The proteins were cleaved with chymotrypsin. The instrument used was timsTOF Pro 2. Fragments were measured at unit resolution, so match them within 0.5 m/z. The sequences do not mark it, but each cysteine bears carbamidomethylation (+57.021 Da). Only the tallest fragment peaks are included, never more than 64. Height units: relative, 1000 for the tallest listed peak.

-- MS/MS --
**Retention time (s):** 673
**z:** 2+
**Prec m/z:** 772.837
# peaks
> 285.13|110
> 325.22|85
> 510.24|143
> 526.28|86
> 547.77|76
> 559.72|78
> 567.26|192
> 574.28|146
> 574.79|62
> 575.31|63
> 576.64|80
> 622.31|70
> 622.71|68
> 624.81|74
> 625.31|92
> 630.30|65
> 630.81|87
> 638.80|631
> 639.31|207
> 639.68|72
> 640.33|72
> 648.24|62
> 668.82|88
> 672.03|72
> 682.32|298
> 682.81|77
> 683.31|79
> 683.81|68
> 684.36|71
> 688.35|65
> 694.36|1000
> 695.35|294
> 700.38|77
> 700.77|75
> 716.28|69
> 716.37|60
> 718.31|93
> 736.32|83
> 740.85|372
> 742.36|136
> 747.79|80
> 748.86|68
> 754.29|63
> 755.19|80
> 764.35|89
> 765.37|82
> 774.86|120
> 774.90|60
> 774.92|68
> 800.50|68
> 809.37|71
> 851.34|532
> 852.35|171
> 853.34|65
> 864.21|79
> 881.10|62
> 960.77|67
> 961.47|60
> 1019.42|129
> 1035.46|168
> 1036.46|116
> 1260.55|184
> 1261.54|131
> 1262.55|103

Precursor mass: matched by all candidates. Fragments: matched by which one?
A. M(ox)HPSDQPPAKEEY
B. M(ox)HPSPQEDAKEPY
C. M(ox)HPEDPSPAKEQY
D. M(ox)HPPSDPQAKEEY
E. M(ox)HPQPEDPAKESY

E
b and y ions matched: 8 for A, 6 for B, 6 for C, 6 for D and 14 for E.

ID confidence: very strong, 98%
Labelled peaks:
285.13 b2
510.24 b4
526.28 y4
574.28 b10++
630.81 y11++
638.80 b11++
682.32 b12++
694.36 y6
695.35 y6 isotope
718.31 b6-H2O
736.32 b6
809.37 y7
851.34 b7
852.35 b7 isotope
1019.42 b9
1035.46 y9
1036.46 y9 isotope
1260.55 y11
1261.54 y11 isotope